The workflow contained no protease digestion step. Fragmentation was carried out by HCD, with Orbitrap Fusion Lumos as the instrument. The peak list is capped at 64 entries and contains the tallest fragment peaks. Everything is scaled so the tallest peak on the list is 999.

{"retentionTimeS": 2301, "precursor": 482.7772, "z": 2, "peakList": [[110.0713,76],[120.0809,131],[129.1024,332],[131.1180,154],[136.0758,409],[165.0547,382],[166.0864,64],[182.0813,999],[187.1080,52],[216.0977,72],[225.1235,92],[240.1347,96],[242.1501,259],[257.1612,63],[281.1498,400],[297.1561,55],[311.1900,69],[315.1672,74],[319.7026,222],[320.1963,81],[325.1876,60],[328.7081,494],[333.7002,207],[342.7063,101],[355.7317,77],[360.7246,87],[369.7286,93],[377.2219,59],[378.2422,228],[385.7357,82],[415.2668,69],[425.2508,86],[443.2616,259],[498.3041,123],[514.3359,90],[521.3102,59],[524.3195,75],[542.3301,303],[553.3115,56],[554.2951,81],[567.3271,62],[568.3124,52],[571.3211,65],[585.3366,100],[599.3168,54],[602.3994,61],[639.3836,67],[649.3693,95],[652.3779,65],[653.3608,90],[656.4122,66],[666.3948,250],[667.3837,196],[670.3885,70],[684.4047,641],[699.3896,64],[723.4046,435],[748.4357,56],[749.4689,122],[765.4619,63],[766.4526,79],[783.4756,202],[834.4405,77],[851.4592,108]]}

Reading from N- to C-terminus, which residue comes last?
Tyrosine (Y)

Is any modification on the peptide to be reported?
No, nothing to report.

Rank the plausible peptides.
LQKQSVVY [99%]

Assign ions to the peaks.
{"y1+": 182.0813, "y2+": 281.1498, "y6+": 723.4046, "y7+": 851.4592, "b2+": 242.1501, "b4+": 498.3041, "b5+": 585.3366, "b6+": 684.4047, "b6++": 342.7063, "b7+": 783.4756, "y7-NH3+": 834.4405, "b2-NH3+": 225.1235, "b5-H2O+": 567.3271, "b5-NH3+": 568.3124, "b6-H2O+": 666.3948, "b6-NH3+": 667.3837, "b6-H2O++": 333.7002, "b7-H2O+": 765.4619, "b7-NH3+": 766.4526, "a6+": 656.4122, "internal SV": 187.1080, "internal QS": 216.0977, "internal QK": 257.1612, "internal QSV-H2O": 297.1561, "internal QSV": 315.1672, "internal KQSV": 443.2616, "immonium Y": 136.0758}

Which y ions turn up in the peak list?
y1, y2, y6 and y7.

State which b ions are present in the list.
b2, b4, b5, b6 and b7.

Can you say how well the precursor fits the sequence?
Theoretical m/z = 482.7767, thus error = +0.9 ppm.